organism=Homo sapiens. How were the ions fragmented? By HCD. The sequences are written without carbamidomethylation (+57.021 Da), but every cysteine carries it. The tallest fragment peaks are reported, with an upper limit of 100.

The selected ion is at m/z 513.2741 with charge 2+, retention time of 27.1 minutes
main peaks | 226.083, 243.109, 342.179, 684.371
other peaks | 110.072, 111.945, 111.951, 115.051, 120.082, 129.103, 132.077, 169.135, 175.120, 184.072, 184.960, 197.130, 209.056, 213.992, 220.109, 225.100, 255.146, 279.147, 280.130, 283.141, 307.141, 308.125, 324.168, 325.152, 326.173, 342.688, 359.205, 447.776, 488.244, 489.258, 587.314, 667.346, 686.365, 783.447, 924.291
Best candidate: NQVPVESPR, near certain, 99%
Formula: C43H72N14O15 | Calculated mass: 1024.5302 Da | Matched intensity: 80% | Taxon: Homo sapiens | Observed mass: 1024.534 Da | Order taken from the database: N1-Q2, S7-P8
Assignments: internal VP-CO at 169.14, y1 at 175.12, internal VP at 197.13, b2-H2O at 225.10, b2-NH3 at 226.08, b2 at 243.11, y2-NH3 at 255.15, b3-H2O at 324.17, b3-NH3 at 325.15, internal PVE at 326.17, b3 at 342.18, y6 2+ at 342.69, y3 at 359.21, y4 at 488.24, y5 at 587.31, b6 at 667.35, y6 at 684.37, y7 at 783.45